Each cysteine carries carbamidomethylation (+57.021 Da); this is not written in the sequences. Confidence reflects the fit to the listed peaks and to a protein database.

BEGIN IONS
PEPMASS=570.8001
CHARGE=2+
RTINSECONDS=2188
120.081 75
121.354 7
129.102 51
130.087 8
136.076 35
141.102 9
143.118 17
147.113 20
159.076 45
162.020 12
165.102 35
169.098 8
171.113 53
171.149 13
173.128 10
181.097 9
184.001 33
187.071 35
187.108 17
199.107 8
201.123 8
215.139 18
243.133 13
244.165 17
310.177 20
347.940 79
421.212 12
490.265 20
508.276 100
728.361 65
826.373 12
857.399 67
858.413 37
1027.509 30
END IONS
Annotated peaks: 129.102 y1-H2O+, 130.087 y1-NH3+, 136.076 immonium Y, 143.118 a2+, 147.113 y1+, 159.076 EG-CO internal, 171.113 b2+, 181.097 PT-H2O internal, 187.071 EG internal, 199.107 PT internal, 215.139 IE-CO internal, 243.133 IE internal, 310.177 y2+, 490.265 y4-H2O+, 508.276 y4+, 728.361 y6+, 857.399 y7+, 1027.509 y9+
Interpretation: LGIEGYPTYK 99%
Calculated mass: 1139.5863 Da; Precursor error: -0.6 ppm; Matched intensity: 62%; Stretches of unproven order: G5-Y6, P7-T8

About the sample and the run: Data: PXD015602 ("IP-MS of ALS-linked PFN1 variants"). Taxon: Homo sapiens. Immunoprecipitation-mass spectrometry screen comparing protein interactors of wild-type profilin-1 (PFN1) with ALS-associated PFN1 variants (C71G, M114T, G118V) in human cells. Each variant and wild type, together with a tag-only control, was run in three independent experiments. Proteolytic enzyme: trypsin. Instrument: Q Exactive, HCD.